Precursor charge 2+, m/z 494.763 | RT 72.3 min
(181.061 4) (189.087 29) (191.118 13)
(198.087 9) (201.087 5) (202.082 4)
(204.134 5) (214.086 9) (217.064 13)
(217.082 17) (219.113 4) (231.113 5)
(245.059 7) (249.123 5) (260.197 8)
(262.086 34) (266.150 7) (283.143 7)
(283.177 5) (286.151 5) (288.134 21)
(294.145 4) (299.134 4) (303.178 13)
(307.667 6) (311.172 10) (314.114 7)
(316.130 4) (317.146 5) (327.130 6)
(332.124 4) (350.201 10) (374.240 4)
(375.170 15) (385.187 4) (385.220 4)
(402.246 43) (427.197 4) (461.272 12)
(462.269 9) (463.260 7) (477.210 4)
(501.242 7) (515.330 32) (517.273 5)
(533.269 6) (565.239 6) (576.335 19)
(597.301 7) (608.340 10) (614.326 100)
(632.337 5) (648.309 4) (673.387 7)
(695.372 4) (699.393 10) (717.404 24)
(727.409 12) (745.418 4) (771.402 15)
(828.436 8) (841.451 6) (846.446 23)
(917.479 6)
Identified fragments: 303.178 is y2 +QR, 402.246 is y3 +V, 515.330 is y4 +L, 717.404 is y5 +W(+15.99), 846.446 is y6 +E, 917.479 is y7 +A, 286.151 is y2-NH3, 385.220 is y3-NH3, 828.436 is y6-H2O
Peptide: AAEW(+15.99)LVQR (strong)
PTMs: oxidation on W4
Chemical formula: C44H69N13O13
Calculated mass: 987.5138 Da
Share of listed intensity explained: 22%
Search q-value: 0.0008
Species: Chlorobaculum tepidum
Neutral mass: 987.511 Da
Order not shown by the fragments: Q7-R8

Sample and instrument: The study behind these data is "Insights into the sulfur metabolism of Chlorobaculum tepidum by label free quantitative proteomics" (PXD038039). The specimen is from Chlorobaculum tepidum TLS. Proteins were proteolysed with trypsin. Peptides were fragmented with HCD.